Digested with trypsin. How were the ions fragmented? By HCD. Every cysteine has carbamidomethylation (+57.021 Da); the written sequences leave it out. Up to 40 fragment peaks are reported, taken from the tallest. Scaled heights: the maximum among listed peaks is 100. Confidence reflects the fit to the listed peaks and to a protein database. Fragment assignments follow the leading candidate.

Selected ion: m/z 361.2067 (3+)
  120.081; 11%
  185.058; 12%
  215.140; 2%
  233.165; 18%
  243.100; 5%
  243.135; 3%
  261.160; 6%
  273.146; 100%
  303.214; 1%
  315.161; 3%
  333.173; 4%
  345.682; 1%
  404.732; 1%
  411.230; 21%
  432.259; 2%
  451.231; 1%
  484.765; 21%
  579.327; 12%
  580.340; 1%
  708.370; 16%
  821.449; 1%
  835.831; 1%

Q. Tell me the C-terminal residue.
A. It is lysine (K).

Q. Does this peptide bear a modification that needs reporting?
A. No, nothing to report.

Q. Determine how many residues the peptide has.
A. It contains 8 residues.

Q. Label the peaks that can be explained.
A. 303.214: y2; 432.259: y3; 579.327: y4; 708.370: y5; 821.449: y6; 411.230: y6^2; 484.765: y7^2; 261.160: b2; 345.682: y5-H2O^2; 233.165: a2; 215.140: int LE-CO; 243.135: int LE; 120.081: imm. F

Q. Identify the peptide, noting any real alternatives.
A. LFLEFERK (almost certain)

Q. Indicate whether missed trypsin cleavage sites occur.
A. It contains 1, located after R7.

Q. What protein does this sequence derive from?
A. Protein regulator of cytokinesis 1 (PRC1, O43663), residues 364 to 371.

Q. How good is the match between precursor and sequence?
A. m/z (calc) = 361.2062; error = +1.4 ppm.

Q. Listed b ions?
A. b2.